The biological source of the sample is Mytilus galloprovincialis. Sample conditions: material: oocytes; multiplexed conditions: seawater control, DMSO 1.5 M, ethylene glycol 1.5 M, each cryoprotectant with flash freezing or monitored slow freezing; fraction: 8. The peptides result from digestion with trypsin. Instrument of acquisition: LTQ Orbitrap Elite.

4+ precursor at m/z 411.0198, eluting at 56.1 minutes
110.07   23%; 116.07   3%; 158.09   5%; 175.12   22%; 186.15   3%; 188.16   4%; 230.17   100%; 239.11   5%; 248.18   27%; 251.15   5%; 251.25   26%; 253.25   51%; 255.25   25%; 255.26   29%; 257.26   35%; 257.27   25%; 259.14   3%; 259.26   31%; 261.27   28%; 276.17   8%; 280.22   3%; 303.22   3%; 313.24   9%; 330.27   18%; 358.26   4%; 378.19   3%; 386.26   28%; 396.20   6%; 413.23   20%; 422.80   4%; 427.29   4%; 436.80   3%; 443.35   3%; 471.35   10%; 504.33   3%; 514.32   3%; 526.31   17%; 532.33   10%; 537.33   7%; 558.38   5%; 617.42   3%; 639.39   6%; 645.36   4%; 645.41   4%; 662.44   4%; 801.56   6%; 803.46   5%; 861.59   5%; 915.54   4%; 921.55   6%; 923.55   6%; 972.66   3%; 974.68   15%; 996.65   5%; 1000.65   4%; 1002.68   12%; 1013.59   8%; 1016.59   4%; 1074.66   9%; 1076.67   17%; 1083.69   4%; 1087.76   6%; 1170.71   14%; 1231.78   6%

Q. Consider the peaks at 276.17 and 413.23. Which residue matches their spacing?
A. Between the peaks lies a gap of 137.06, matching histidine (H), for which the residue mass is 137.06.

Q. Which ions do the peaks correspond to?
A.
ion	m/z
Imm-H	110.07
y1-NH3	158.09
y1	175.12
cleaved tag	230.17
y2-NH3	259.14
y2	276.17
y3-NH3	396.20
y3	413.23
a2	443.35
b2	471.35
internal K(+229.16)SS-H2O	514.32
y4	526.31
internal K(+229.16)SS	532.33
b3	558.38
a4	617.42
y5	639.39
b4	645.41
a5	974.68
y6	996.65
b5	1002.68
y7	1083.69
y8	1170.71

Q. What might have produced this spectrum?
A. LK(+229.16)SSK(+229.16)ILHTR
P(correct): 99%

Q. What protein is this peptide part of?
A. VWFD domain-containing protein (MGAL_10B086551, A0A8B6HLW0), residues 547 to 556; number of other genes with the same peptide: 1.

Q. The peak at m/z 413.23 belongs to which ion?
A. The signal at m/z 413.23 is annotated y3: the last 3 residues (HTR), charge 1+.